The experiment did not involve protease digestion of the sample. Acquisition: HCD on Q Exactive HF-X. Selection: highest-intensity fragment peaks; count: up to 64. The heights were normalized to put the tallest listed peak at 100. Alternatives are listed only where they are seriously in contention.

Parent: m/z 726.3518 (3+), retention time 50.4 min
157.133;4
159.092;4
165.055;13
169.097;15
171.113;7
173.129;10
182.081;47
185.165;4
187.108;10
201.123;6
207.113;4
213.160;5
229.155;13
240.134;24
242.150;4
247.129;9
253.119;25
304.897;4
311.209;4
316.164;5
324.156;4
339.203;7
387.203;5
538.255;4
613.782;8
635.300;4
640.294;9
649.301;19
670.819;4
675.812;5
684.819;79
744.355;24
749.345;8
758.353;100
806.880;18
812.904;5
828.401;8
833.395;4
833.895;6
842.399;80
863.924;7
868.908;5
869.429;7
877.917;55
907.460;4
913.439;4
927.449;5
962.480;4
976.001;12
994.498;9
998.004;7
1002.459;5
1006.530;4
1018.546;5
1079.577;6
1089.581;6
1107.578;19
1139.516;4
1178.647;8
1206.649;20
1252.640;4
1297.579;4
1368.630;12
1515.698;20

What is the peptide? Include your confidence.
ASSYNAHSIAHSAAFPAAVAAY, probability 99%

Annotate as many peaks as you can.
758.353: b15(2+)
842.399: b17(2+)
684.819: b14(2+)
877.917: b18(2+)
182.081: y1
253.119: y2
240.134: internal PAA
1515.698: b15
649.301: b13(2+)
806.880: b16(2+)
169.097: internal PA
1368.630: b14
173.129: internal SI-28
640.294: b13-18(2+)
613.782: b12(2+)
749.345: b15-18(2+)
171.113: internal AV
339.203: internal PAAV
833.895: b17-18(2+)+i
201.123: internal SI
868.908: b18-18(2+)
316.164: internal AFP
387.203: internal AAFP
927.449: b19(2+)
675.812: b14-18(2+)
1002.459: b10
242.150: internal AAV
1139.516: b11
833.395: b17-18(2+)
324.156: y3

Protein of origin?
Cuticle protein 16.5 (HERILL_LOCUS5705, A0A7R8UL81), residues 54 to 75; the same sequence is also encoded elsewhere (other genes: 2).

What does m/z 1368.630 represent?
The m/z 1368.630 peak is b14, meaning the first 14 residues (ASSYNAHSIAHSAA), charge 1+.

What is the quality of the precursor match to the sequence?
The error is -0.1 ppm, given a calculated m/z of 726.3519.